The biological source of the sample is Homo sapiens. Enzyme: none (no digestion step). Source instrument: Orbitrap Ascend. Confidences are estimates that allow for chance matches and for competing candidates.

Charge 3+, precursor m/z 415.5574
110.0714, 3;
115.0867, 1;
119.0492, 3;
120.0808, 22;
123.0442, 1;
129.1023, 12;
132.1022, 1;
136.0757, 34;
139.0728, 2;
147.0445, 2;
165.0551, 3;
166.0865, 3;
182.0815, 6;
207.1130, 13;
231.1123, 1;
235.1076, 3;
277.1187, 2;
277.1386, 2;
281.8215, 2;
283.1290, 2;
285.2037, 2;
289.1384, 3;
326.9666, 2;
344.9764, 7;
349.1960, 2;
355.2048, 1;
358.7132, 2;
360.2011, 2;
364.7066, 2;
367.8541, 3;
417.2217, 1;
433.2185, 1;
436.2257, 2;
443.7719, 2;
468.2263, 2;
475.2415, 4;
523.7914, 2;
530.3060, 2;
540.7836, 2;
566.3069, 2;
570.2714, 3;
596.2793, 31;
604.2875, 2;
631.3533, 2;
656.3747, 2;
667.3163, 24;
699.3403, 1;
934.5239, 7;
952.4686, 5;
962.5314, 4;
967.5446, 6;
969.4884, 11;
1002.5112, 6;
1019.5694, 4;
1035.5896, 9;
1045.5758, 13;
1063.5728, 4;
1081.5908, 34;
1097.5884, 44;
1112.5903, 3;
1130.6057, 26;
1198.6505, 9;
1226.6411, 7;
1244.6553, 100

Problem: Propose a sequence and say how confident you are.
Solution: FKRKDRMTY
P(correct): 0.99

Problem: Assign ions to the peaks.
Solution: 1244.6553: p, 1097.5884: y8, 136.0757: imm(Y), 120.0808: imm(F), 1045.5758: b8-H2O, 969.4884: y7, 1035.5896: a8, 182.0815: y1, 952.4686: y7-NH3, 1063.5728: b8, 962.5314: b7, 570.2714: y4, 540.7836: y8-NH3^2, 283.1290: y2
Apparently also in the isolation window: LKRLEEHRY (3+, m/z 415.24): 475.2415: y3, 604.2875: y4, 1002.5112: y7, 1130.6057: y8